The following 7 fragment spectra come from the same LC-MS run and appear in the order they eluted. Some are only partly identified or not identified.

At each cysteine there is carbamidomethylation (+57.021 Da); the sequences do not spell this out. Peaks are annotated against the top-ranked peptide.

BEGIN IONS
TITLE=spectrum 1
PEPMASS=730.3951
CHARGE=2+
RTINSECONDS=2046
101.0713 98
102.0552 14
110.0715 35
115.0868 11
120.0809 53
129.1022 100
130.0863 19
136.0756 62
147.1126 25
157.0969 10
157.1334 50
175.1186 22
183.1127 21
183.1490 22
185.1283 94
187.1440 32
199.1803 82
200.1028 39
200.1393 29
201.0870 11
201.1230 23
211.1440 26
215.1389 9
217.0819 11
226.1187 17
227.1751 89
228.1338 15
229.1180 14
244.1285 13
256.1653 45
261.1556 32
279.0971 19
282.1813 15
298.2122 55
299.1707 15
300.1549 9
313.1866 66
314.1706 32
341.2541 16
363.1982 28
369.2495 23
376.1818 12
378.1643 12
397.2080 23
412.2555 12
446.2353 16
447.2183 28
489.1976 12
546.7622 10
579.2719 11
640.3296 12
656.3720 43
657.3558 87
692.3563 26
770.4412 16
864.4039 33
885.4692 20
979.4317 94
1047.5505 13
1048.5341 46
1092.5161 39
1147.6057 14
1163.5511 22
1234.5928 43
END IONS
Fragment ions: y1+ 147.1126; y2+ 261.1556; y3+ 376.1818; y4+ 447.2183; y6+ 657.3558; y7+ 770.4412; y8+ 885.4692; y9+ 1048.5341; y10+ 1147.6057; b2+ 185.1283; b3+ 313.1866; b4+ 412.2555; y1-H2O+ 129.1022; y1-NH3+ 130.0863; y2-NH3+ 244.1285; y6-NH3+ 640.3296; a2+ 157.1334; int PIA 282.1813; int AQV 299.1707; int IAN(deam) 300.1549; int VYD 378.1643; int PIAN(deam) 397.2080; Q immonium 101.0713; Y immonium 136.0756
Shortlist:
1. IAQVYDIPIAN(deam)NK: 0.95

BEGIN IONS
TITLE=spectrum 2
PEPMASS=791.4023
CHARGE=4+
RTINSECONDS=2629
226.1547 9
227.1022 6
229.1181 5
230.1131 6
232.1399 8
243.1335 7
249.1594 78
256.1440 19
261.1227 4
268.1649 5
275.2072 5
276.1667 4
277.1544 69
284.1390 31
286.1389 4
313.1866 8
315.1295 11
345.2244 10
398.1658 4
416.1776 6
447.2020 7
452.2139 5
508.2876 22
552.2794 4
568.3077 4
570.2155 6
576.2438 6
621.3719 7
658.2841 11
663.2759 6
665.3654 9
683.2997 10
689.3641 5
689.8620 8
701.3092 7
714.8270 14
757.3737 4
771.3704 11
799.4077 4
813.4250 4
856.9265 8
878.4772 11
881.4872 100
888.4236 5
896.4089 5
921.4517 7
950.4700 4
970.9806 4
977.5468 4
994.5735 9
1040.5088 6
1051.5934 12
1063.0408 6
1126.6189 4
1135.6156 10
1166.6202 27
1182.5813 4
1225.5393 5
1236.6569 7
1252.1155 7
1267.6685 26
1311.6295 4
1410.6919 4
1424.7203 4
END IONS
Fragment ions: y2+ 232.1399; y3+ 345.2244; y4+ 508.2876; y5+ 621.3719; y7+ 881.4872; y8+ 994.5735; y9+ 1051.5934; y8-NH3+ 977.5468; y12-NH3++ 689.3641; b3-H2O+ 284.1390; int GIP 268.1649; int GEQ 315.1295; int GEQT 416.1776; y12-NH3++ M+1 689.8620
Shortlist:
1. AVMPYEDGFIGVFRGEQTNGIPYIYLGR: 0.90

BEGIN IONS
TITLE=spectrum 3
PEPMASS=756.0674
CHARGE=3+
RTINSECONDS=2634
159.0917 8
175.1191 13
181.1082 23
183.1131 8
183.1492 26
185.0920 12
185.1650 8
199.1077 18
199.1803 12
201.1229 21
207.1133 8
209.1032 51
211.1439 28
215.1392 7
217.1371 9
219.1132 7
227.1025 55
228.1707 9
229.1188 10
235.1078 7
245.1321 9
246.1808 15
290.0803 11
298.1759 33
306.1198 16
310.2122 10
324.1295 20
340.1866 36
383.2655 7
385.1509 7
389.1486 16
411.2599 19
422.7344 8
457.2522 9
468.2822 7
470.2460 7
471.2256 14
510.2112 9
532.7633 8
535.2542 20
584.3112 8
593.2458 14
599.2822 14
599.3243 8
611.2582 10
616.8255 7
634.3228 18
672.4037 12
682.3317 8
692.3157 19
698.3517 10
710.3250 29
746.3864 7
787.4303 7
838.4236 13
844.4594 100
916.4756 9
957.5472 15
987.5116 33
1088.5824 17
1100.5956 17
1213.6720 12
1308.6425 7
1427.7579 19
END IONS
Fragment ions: y2+ 246.1808; y4+ 535.2542; y5+ 634.3228; y7+ 844.4594; y7++ 422.7344; y8+ 957.5472; y9+ 1088.5824; y12+ 1427.7579; b2+ 209.1032; b3+ 324.1295; b4+ 510.2112; b5+ 611.2582; b6+ 710.3250; b7+ 838.4236; b9++ 532.7633; b11+ 1308.6425; y2-H2O+ 228.1707; b3-H2O+ 306.1198; b5-H2O+ 593.2458; b6-H2O+ 692.3157; a2+ 181.1082; a6+ 682.3317; int TV-H2O 183.1131; int IP-CO 183.1492; int PE-CO 199.1077; int TV 201.1229; int IP 211.1439; int IM-CO 217.1371; int PE 227.1025; int EV 229.1188; int IM 245.1321; int CE 290.0803; int PLV 310.2122; int PEI 340.1866; int VCE 389.1486; int KPEI 468.2822; int PLVC 470.2460; int PEIM 471.2256; int PEIMI 584.3112; int PLVCE 599.2822; int PLVCEV 698.3517; W immonium 159.0917
Shortlist:
1. HADWTVKPEIMIPLVCEVK selected as M+1: 0.99

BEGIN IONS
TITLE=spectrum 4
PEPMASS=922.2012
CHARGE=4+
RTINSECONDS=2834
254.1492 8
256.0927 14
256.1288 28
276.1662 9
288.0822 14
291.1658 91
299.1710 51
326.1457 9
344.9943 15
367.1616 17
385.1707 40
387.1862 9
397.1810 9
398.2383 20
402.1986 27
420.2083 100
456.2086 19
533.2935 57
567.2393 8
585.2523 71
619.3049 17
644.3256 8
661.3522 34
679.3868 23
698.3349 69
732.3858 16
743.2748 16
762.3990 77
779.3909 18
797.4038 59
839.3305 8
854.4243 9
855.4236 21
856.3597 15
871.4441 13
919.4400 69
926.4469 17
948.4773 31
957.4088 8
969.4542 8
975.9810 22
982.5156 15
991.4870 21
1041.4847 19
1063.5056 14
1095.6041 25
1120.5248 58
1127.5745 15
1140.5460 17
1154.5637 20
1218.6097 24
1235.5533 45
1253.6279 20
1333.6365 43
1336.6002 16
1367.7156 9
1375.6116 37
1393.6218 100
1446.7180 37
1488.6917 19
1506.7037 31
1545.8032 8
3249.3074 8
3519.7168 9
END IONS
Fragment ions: y3+ 291.1658; y4+ 420.2083; y5+ 533.2935; y6+ 661.3522; y7+ 762.3990; y8+ 948.4773; y9+ 1063.5056; y10+ 1120.5248; y11+ 1235.5533; y12+ 1336.6002; y13+ 1393.6218; y14+ 1506.7037; b9+ 926.4469; y4-H2O+ 402.1986; y6-NH3+ 644.3256; y13-H2O+ 1375.6116; y14-H2O+ 1488.6917; int VPG 254.1492; int PGT 256.1288; int DGD 288.0822; int PNN 326.1457; int PGTE 385.1707; int IGTD 387.1862; int PNNA 397.1810; int PGTEA 456.2086; int PGTEAE 585.2523
Shortlist:
1. EVPGTEAEIVGKLPNNAGCEIIGTDGDWTQIESGK selected as M+1: 0.65
2. EVPGTEAIEVGKLPNNAGCEIIGTDGDWTQIESGK selected as M+1: 0.10
3. EVPGTEAEIVGKLPNN(deam)AGCEIIGTDGDWTQIESGK: 0.05
4. EVPGTEAEIVGKLPN(deam)NAGCEIIGTDGDWTQIESGK: 0.05

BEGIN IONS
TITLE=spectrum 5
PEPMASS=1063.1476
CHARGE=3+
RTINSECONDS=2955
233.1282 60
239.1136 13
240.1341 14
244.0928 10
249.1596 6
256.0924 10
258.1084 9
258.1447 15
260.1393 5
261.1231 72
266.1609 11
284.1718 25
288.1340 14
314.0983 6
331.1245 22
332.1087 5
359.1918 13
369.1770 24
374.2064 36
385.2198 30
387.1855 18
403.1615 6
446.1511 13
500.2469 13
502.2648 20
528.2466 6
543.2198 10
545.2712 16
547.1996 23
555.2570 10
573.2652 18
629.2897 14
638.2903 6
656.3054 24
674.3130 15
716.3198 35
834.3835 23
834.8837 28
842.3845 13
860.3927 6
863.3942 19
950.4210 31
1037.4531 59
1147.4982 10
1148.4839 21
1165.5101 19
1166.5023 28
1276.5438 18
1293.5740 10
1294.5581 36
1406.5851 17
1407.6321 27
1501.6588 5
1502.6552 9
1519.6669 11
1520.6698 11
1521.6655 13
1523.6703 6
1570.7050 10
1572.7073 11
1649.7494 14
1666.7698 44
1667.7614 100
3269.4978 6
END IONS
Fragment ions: y2+ 284.1718; y3+ 385.2198; y4+ 500.2469; y5+ 629.2897; y6+ 716.3198; y7+ 863.3942; y8+ 950.4210; y9+ 1037.4531; y10+ 1165.5101; y11+ 1294.5581; y12+ 1407.6321; y13+ 1570.7050; y14+ 1667.7614; y14++ 834.3835; b3+ 258.1447; b4+ 387.1855; b5+ 573.2652; b6+ 674.3130; b7+ 860.3927; b12+ 1406.5851; b13+ 1519.6669; b26++ 1520.6698; y2-H2O+ 266.1609; y10-H2O+ 1147.4982; y10-NH3+ 1148.4839; y11-H2O+ 1276.5438; y14-H2O+ 1649.7494; b3-H2O+ 240.1341; b4-H2O+ 369.1770; b5-H2O+ 555.2570; b6-H2O+ 656.3054; b7-H2O+ 842.3845; b13-H2O+ 1501.6588; b13-NH3+ 1502.6552; a4+ 359.1918; a5+ 545.2712; int PY-CO 233.1282; int TH 239.1136; int QD 244.0928; int Q(deam)Q 258.1084; int WT-CO 260.1393; int PY 261.1231; int WT 288.1340; int SED-H2O 314.0983; int DSQ 331.1245; int SED 332.1087; int IPY 374.2064; int SEW 403.1615; int DSQD 446.1511; y14++ M+1 834.8837
Shortlist:
1. LGSEWTWTDSQDIPYLQ(deam)QSSFSEDTHK selected as M+1: 0.90

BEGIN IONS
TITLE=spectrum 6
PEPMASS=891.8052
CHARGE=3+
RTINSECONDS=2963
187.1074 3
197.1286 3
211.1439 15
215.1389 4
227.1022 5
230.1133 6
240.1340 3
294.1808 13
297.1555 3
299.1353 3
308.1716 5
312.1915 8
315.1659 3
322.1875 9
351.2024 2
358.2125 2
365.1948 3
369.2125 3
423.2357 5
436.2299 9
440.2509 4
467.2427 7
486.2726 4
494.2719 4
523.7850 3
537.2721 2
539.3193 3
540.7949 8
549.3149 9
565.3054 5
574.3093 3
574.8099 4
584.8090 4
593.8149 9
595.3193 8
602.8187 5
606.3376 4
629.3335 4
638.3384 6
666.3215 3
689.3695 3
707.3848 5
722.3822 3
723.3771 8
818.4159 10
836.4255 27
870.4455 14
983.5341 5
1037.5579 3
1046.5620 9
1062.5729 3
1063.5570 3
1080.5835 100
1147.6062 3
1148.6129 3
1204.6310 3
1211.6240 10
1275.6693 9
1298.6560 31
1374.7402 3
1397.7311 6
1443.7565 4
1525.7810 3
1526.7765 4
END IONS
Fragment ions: y2+ 322.1875; y3+ 423.2357; y4+ 494.2719; y5+ 595.3193; y6+ 723.3771; y7+ 870.4455; y8+ 983.5341; y9+ 1080.5835; y9++ 540.7949; y10+ 1211.6240; y11+ 1298.6560; y12+ 1397.7311; y14+ 1525.7810; b3+ 308.1716; b4+ 365.1948; b5+ 436.2299; b6+ 549.3149; b7+ 606.3376; b8+ 707.3848; b9+ 836.4255; b10++ 467.2427; b11+ 1046.5620; b11++ 523.7850; b12+ 1147.6062; b12++ 574.3093; b13+ 1204.6310; b13++ 602.8187; b14+ 1275.6693; b14++ 638.3384; b15+ 1374.7402; y9-H2O+ 1062.5729; y9-NH3+ 1063.5570; b8-H2O+ 689.3695; b9-H2O+ 818.4159; b12-H2O++ 565.3054; b13-H2O++ 593.8149; b14-H2O++ 629.3335; b16-H2O+ 1443.7565; b16-H2O++ 722.3822; int VS 187.1074; int LT-H2O 197.1286; int PL 211.1439; int LT 215.1389; int EP 227.1022; int QT 230.1133; int PLT-H2O 294.1808; int PLT 312.1915; int GAVS 315.1659; int PIF 358.2125; int PLTG 369.2125; int PLTGA 440.2509; int PIFQ 486.2726; int PLTGAV 539.3193; b12++ M+1 574.8099; b12+ M+1 1148.6129; y14+ M+1 1526.7765
Shortlist:
1. AVHGALGTEPLTGAVSMPIFQTATFR selected as M+1: 0.99

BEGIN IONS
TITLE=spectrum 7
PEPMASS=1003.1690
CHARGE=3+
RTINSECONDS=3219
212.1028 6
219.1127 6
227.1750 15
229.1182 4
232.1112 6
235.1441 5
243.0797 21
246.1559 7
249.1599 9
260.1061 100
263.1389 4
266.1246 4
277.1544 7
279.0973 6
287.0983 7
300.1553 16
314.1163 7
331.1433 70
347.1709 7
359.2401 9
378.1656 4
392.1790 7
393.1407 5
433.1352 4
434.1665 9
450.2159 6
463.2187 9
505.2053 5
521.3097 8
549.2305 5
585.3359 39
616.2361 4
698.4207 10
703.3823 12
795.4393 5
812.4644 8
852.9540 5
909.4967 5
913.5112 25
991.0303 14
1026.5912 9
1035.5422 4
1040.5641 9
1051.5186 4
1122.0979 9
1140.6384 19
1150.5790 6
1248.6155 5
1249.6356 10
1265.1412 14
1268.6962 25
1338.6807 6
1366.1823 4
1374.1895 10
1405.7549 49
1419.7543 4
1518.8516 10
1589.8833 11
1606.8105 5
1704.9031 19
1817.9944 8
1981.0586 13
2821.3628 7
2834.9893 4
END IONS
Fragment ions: y2+ 246.1559; y3+ 359.2401; y5+ 585.3359; y6+ 698.4207; y7+ 812.4644; y8+ 913.5112; y9+ 1026.5912; y10+ 1140.6384; y11+ 1268.6962; y12+ 1405.7549; y12++ 703.3823; y13+ 1518.8516; y14+ 1589.8833; y14++ 795.4393; y15+ 1704.9031; y15++ 852.9540; y16+ 1817.9944; y16++ 909.4967; y17+ 1981.0586; y17++ 991.0303; y18++ 1040.5641; y19++ 1122.0979; y22++ 1265.1412; y23++ 1338.6807; y24++ 1374.1895; b2+ 260.1061; b3+ 331.1433; b2-NH3+ 243.0797; b3-NH3+ 314.1163; a2+ 232.1112; int AF 219.1127; int ID 229.1182; int YV-CO 235.1441; int YI-CO 249.1599; int YV 263.1389; int HQ 266.1246; int YI 277.1544; int DY 279.0973; int GND 287.0983; int IDA 300.1553; int QAF 347.1709; int DYV 378.1656; int YID 392.1790; int NDY 393.1407; int FGND 434.1665; int YIDA 463.2187
Shortlist:
1. MQAFGNDYVYIDAIHQNITNLPELAR selected as M+1: 0.99

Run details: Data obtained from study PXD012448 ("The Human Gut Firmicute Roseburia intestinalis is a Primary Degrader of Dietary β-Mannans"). Derived from Roseburia intestinalis L1-82. The peptides result from digestion with trypsin. Instrument: Q Exactive (fragmentation by HCD).